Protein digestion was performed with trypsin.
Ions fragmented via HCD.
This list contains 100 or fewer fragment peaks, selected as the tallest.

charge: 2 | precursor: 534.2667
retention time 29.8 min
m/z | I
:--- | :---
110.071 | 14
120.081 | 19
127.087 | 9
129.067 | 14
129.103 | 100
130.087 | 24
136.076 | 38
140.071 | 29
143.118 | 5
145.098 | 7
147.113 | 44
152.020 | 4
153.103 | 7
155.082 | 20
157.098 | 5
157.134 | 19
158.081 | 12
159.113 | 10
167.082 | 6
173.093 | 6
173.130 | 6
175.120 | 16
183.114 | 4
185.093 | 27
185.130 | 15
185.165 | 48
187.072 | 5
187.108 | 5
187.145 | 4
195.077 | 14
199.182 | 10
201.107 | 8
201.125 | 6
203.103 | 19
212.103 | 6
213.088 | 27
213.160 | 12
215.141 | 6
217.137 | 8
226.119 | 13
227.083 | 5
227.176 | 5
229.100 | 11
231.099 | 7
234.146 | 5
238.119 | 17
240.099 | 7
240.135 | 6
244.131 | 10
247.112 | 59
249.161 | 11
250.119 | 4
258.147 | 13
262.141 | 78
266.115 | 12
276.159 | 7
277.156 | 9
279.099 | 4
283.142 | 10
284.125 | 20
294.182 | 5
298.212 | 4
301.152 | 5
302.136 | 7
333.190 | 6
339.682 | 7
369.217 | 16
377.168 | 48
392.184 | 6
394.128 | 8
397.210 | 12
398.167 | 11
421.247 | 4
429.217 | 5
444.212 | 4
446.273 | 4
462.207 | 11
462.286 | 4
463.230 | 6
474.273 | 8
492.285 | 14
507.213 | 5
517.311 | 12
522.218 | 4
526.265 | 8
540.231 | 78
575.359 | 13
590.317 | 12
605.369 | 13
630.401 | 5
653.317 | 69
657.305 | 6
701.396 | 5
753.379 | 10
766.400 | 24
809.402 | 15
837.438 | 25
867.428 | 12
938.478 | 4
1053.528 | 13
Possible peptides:
1. ETALLYDDK | very high
Modified residues: none; Molecular formula: C47H74N10O18; Calculated mass: 1066.5183 Da; Error: +0.6 ppm; Share of listed intensity explained: 45%; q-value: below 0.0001
Annotated peaks:
ion	m/z
y1	147.113
y2	262.141
y3	377.168
y4	540.231
y5	653.317
y6	766.400
y7	837.438
y8	938.478
b2	231.099
b3	302.136
y1-H2O	129.103
y1-NH3	130.087
y2-H2O	244.131
y4-H2O	522.218
b2-H2O	213.088
b3-H2O	284.125
b4-H2O	397.210
a2	203.103
int(ALL)	298.212
int(LYD)	392.184
int(YDD)	394.128
int(LYDD)	507.213
imm(Y)	136.076